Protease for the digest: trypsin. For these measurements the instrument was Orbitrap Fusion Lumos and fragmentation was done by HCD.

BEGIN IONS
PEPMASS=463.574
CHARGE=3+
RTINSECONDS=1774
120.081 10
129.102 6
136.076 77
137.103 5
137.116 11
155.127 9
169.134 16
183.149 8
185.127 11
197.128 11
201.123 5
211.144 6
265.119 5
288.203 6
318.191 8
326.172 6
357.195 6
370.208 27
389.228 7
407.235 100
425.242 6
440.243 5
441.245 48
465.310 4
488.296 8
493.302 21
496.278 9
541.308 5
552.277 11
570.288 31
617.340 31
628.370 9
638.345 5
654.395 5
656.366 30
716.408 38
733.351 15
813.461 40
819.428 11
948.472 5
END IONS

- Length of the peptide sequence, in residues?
  The peptide is 11 residues long.

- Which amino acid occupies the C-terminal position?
  Arginine, written R.

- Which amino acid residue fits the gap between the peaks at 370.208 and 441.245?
  The gap amounts to 71.037; the matching residue is alanine (A) at residue mass 71.037.

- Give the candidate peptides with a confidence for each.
  K[Label:13C(6)15N(2)]GWLYYEAGQR[Label:13C(6)15N(4)]
Confidence: 0.99
Not ruled out: -

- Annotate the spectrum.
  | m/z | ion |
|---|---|
| 136.076 | imm(Y) |
| 185.127 | y1 |
| 357.195 | GWL internal |
| 370.208 | y3 |
| 441.245 | y4 |
| 465.310 | a4 |
| 493.302 | b4 |
| 552.277 | y5-H2O |
| 570.288 | y5 |
| 628.370 | a5 |
| 656.366 | b5 |
| 733.351 | y6 |
| 819.428 | b6 |
| 948.472 | b7 |

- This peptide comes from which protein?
  Plectin (PLEC, Q15149), residues 4513 to 4523.